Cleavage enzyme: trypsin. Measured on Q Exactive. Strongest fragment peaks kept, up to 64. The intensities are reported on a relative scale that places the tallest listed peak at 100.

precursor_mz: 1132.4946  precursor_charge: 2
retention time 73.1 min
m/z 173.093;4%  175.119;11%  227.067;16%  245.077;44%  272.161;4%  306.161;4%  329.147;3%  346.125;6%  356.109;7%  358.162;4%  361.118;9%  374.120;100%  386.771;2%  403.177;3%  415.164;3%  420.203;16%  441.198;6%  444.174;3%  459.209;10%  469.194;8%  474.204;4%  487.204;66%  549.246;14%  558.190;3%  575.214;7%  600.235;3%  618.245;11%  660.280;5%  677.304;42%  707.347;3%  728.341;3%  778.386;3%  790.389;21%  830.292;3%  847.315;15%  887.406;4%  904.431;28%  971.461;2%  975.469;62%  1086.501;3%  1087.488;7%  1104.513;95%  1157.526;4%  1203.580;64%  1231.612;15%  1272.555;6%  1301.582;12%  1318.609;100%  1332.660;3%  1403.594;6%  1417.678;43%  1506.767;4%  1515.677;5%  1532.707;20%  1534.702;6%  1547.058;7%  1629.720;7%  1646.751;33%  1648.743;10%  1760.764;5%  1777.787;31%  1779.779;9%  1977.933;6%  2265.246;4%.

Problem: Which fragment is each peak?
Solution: y1 = 175.119, y2 = 306.161, y3 = 420.203, y4 = 549.246, y5 = 677.304, y6 = 790.389, y7 = 904.431, y8 = 975.469, y9 = 1104.513, y10 = 1203.580, y11 = 1318.609, y12 = 1417.678, y13 = 1532.707, y14 = 1646.751, y15 = 1777.787, b2 = 245.077, b3 = 374.120, b4 = 487.204, b5 = 618.245, b7 = 847.315, y3-NH3 = 403.177, y5-NH3 = 660.280, y7-NH3 = 887.406, y9-H2O = 1086.501, y9-NH3 = 1087.488, y11-NH3 = 1301.582, y13-NH3 = 1515.677, y14-NH3 = 1629.720, y15-NH3 = 1760.764, b2-H2O = 227.067, b3-H2O = 356.109, b4-H2O = 469.194, b5-H2O = 600.235, b7-NH3 = 830.292, a3 = 346.125, a4 = 459.209, NDV internal = 329.147, DEI internal = 358.162, MND internal = 361.118, NDVD internal = 444.174, IMND internal = 474.204

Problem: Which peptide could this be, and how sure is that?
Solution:
1. [Acetyl]-SDEIMNDVDVEANIQENMR 99%